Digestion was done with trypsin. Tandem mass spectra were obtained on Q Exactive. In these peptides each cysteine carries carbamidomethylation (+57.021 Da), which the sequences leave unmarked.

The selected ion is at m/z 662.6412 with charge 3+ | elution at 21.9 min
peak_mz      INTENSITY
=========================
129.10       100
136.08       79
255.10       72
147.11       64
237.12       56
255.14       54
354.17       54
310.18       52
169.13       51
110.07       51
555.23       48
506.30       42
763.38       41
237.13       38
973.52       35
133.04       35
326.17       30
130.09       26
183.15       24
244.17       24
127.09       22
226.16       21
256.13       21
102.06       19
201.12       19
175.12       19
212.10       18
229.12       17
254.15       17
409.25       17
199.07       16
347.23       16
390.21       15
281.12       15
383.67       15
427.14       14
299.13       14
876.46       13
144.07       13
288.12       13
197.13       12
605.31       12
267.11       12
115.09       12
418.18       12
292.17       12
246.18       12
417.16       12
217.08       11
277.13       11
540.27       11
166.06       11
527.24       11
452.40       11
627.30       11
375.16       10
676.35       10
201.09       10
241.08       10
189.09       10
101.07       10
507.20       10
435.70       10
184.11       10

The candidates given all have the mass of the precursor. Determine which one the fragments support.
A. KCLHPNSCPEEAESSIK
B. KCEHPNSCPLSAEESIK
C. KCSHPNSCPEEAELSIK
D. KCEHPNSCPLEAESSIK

KCEHPNSCPLSAEESIK, listed as B.

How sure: 0.99
Annotated peaks: y1-H2O 129.10; y1 147.11; imm. H 110.07; b4 555.23; y7 763.38; y9 973.52; imm. C(cam) 133.04; y1-NH3 130.09; imm. E 102.06; y3 347.23; int PNS-H2O 281.12; b6++ 383.67; int CEH 427.14; int PNS 299.13; y8 876.46; int SAE 288.12; y5 605.31; b3 418.18; int SAEE 417.16; a4 527.24; int PLSAEE 627.30; b6-NH3++ 375.16; y6 676.35; b8++ 507.20